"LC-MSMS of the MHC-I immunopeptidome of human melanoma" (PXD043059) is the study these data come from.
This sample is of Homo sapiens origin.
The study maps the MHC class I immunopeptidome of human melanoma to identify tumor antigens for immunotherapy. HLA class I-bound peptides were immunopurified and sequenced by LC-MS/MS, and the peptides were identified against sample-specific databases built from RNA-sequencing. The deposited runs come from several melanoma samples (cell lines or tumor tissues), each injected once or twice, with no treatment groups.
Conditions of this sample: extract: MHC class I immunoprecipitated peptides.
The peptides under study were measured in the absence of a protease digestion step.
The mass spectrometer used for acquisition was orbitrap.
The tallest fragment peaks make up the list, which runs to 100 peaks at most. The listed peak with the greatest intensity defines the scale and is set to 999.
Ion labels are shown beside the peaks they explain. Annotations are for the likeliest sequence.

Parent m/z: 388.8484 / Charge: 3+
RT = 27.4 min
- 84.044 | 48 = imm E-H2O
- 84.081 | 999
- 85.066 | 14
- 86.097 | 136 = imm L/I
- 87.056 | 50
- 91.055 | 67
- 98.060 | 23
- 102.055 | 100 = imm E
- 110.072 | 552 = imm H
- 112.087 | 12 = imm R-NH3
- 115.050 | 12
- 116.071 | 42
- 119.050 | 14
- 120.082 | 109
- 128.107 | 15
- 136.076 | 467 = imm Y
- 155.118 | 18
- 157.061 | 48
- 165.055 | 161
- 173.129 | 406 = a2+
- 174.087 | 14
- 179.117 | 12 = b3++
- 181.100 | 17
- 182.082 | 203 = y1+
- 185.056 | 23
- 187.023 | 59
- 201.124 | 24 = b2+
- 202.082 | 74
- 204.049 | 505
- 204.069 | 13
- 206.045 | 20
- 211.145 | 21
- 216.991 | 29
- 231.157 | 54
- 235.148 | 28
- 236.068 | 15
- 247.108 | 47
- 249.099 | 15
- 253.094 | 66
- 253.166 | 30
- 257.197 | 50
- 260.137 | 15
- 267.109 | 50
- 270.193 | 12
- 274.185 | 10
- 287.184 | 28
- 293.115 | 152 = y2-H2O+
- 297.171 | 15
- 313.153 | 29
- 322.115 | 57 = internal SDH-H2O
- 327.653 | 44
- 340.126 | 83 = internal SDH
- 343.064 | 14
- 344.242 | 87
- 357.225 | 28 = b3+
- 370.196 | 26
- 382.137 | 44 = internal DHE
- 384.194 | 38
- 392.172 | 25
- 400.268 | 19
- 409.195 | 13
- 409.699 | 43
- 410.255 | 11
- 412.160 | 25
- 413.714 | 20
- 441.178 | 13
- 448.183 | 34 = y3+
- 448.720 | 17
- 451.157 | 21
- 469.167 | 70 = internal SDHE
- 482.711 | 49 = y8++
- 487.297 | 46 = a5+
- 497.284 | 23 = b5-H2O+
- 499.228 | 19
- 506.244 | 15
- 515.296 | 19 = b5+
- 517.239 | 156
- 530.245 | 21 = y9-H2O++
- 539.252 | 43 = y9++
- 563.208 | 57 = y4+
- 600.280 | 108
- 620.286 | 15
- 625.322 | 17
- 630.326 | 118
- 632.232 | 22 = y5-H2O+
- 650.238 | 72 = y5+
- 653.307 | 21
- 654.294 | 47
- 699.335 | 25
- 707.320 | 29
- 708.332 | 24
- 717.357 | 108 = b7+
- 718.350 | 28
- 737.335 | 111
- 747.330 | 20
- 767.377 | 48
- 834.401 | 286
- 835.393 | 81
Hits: {"SLRGTSDHEY": "99%"}
Molecular formula: C48H73N15O19
Calculated monoisotopic mass: 1163.5207 Da
Share of listed intensity explained: 40%
Backbone bonds with an ion: 7 of 9
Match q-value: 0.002
Protein match: Protein TASOR 2 (TASOR2, Q5VWN6)
Residues the ladder does not order: G4-T5, H8-E9